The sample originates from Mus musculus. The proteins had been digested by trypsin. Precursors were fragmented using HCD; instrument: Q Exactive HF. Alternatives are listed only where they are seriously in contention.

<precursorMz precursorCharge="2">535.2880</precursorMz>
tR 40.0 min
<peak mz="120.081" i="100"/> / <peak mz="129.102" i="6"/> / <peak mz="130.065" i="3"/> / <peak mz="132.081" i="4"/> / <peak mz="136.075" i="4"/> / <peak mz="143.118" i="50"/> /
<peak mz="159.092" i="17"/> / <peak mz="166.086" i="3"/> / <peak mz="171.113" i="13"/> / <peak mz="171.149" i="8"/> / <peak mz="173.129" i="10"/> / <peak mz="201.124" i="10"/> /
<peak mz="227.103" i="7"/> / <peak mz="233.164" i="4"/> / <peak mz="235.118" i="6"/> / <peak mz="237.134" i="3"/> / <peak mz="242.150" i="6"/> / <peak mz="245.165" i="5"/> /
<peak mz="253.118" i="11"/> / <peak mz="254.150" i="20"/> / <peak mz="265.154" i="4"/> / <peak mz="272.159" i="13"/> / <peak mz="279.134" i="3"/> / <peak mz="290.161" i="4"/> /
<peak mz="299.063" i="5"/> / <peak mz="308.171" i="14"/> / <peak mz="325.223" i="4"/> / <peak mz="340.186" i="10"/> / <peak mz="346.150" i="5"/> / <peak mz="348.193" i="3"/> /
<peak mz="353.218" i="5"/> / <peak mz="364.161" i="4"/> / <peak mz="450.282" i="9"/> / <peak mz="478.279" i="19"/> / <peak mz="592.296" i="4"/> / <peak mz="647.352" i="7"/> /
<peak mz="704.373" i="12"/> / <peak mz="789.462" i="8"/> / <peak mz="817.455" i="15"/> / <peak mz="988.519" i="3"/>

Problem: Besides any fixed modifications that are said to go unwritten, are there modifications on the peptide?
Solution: The answer is no.

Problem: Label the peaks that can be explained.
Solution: 253.118 is y2 | 592.296 is y5 | 171.113 is b2 | 242.150 is b3 | 478.279 is b5 | 704.373 is b7 | 817.455 is b8 | 348.193 is y3-18 | 143.118 is a2 | 450.282 is a5 | 789.462 is a8 | 227.103 is internal PE | 235.118 is internal HP | 237.134 is internal VH | 308.171 is internal AVH | 340.186 is internal PEL | 346.150 is internal HPE-18 | 364.161 is internal HPE | 120.081 is imm F

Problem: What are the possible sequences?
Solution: GIAVHPELFS [almost certain]

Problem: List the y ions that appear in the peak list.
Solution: y2 and y5.

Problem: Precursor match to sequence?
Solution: The theoretical m/z is 535.2875, which gives an error of +1.0 ppm.

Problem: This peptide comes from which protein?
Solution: Long-chain-fatty-acid--CoA ligase 1 (Acsl1, P41216), residues 656 to 665.